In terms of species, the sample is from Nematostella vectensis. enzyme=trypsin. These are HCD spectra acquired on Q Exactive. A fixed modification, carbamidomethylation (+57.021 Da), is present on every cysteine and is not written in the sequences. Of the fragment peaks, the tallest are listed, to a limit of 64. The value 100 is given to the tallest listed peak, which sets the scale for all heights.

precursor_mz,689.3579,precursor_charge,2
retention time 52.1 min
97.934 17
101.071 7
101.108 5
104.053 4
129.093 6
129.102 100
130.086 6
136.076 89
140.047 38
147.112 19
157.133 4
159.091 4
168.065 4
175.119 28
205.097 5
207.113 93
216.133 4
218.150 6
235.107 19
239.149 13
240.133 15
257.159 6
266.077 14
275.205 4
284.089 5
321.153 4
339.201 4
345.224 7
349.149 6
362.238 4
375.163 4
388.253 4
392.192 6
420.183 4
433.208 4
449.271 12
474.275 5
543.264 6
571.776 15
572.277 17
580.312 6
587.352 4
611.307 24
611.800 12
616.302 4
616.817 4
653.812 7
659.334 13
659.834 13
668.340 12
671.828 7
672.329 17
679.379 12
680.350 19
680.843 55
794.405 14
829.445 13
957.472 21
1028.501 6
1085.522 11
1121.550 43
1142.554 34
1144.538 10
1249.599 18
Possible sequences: {"KQYENQLEGLR": "99%"}
Elemental formula: C59H96N18O20 | Calculated mass: 1376.7048 Da | Precursor error: -2.6 ppm | Explained intensity: 33% | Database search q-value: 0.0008 | Protein match: Charged multivesicular body protein 5 (NEMVEDRAFT_v1g233999, A7RHP5)
Fragment assignments: y1 (175.119) | y3 (345.224) | y4 (474.275) | y5 (587.352) | y7 (829.445) | y9 (1121.550) | y10 (1249.599) | b2 (257.159) | y10-H2O^2 (616.302) | b2-H2O (239.149) | b2-NH3 (240.133) | a1 (101.108) | p-H2O^2 (680.350) | p-NH3^2 (680.843) | Q immonium (101.071) | Y immonium (136.076)